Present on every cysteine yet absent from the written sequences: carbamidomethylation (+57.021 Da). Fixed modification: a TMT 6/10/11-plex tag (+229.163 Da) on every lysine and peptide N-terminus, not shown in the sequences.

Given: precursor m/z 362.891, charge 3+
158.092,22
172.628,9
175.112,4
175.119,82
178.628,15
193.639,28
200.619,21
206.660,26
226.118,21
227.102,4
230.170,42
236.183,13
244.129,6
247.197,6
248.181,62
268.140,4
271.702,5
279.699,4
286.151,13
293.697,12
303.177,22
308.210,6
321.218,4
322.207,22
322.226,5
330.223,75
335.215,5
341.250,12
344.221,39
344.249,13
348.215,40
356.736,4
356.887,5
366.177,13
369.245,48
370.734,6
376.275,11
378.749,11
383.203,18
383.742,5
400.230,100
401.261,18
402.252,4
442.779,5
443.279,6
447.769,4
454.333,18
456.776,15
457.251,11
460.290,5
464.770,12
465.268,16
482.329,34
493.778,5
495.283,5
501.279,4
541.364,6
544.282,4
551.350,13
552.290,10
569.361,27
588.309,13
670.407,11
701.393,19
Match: RLSTPQR
Match probability: 99%
Formula: C43[13C]4H84N15[15N]O13
Monoisotopic mass: 1085.6508 Da
Bond coverage: 6 of 6
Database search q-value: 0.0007
Source protein: Protein AHNAK2 (AHNAK2, Q8IVF2)
Species: Homo sapiens
Observed mass: 1085.651 Da
Residues the ladder does not order: none
Peak annotations: y1 at 175.119; y2 at 303.177; y3 at 400.230; y3^2 at 200.619; y4 at 501.279; y5 at 588.309; y6 at 701.393; b1^2 at 193.639; b3^2 at 293.697; b4^2 at 344.221; b6^2 at 456.776; y1-17 at 158.092; y2-17 at 286.151; y3-17 at 383.203; b2-17 at 482.329; b3-17 at 569.361; b4-17 at 670.407; b4-18^2 at 335.215; b5-18^2 at 383.742; b6-18^2 at 447.769; precursor-18^3 at 356.887; internal PQ at 226.118; whole tag at 230.170

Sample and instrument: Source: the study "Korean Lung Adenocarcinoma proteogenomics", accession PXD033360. Sample organism: Homo sapiens. Conditions of this sample: material: lung tissue; clinical group: never-smoker lung adenocarcinoma without EGFR or ALK alteration; extract: tryptic peptides, high-pH reversed-phase fraction, global proteome; fraction: 20. The sample was digested using trypsin. Instrument: Q Exactive (fragmentation by HCD).